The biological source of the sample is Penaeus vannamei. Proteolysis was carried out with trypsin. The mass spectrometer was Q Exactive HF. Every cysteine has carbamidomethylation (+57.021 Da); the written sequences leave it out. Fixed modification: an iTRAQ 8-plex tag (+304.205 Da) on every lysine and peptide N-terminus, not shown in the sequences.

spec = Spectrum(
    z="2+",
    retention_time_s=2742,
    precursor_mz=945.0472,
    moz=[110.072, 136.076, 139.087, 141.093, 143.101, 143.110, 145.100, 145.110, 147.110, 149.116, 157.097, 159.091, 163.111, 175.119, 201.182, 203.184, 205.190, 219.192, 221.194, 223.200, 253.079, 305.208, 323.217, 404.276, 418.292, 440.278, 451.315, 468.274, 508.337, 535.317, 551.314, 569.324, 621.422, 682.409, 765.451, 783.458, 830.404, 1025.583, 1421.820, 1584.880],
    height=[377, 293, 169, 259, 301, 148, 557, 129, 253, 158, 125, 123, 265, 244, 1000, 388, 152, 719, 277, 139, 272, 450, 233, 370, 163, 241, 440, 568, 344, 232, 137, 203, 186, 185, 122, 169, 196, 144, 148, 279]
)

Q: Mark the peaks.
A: 136.08 is Y immonium, 440.28 is a1, 451.32 is y1, 468.27 is b1, 508.34 is y2, 551.31 is b2-18, 569.32 is b2, 621.42 is y3, 682.41 is b3, 765.45 is b4-18, 783.46 is b4, 1025.58 is b6, 1421.82 is y10

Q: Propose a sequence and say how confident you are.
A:
- YTLTLENELGK (99%)

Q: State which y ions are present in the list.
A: y1, y2, y3 and y10.